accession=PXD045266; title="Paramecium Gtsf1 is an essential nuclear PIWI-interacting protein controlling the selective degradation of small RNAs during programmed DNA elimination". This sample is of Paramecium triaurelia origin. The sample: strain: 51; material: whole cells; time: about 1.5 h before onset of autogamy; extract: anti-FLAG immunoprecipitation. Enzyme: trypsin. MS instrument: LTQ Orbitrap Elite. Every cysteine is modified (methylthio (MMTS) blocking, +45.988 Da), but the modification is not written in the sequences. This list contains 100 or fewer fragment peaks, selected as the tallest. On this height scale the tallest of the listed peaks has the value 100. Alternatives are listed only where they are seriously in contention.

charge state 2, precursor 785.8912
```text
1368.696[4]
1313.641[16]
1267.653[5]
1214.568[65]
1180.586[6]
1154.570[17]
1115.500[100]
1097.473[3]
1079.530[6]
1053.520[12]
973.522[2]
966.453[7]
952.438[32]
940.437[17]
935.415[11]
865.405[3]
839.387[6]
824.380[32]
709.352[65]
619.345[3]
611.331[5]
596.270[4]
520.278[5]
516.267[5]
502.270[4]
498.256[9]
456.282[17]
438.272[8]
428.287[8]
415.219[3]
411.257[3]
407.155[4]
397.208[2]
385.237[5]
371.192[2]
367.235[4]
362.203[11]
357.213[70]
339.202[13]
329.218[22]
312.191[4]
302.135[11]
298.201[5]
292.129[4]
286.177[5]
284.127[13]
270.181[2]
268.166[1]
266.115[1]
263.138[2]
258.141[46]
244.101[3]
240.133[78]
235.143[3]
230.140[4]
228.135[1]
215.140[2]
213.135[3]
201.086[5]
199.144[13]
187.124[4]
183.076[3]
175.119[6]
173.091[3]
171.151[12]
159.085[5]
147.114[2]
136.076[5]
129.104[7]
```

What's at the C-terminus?
K = lysine.

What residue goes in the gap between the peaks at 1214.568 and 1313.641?
The residue matching the gap of 99.073 is valine (V), residue mass 99.068.

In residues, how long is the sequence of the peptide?
Length: 15 residues.

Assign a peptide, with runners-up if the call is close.
#1 ASVVVYQDPSYSGAK: secure

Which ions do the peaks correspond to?
- 129.104: y1-H2O
- 136.076: immonium Y
- 147.114: y1
- 171.151: int VV-CO
- 199.144: int VV
- 235.143: int VY-CO
- 240.133: b3-H2O
- 263.138: int VY
- 268.166: int SVV-H2O
- 286.177: int SVV
- 292.129: int YQ
- 329.218: a4
- 339.202: b4-H2O
- 357.213: b4
- 362.203: y4
- 407.155: int YQD
- 428.287: a5
- 438.272: b5-H2O
- 456.282: b5
- 619.345: b6
- 709.352: y7
- 824.380: y8
- 935.415: y9-NH3
- 952.438: y9
- 1115.500: y10
- 1214.568: y11
- 1313.641: y12

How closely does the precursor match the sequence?
The calculated m/z is 785.8910, so the error is +0.2 ppm.

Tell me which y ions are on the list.
y1, y4, y7, y8, y9, y10, y11 and y12.

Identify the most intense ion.
What appears at m/z 1115.500 is y10, namely the last 10 residues (YQDPSYSGAK), charge 1+.

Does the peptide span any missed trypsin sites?
No.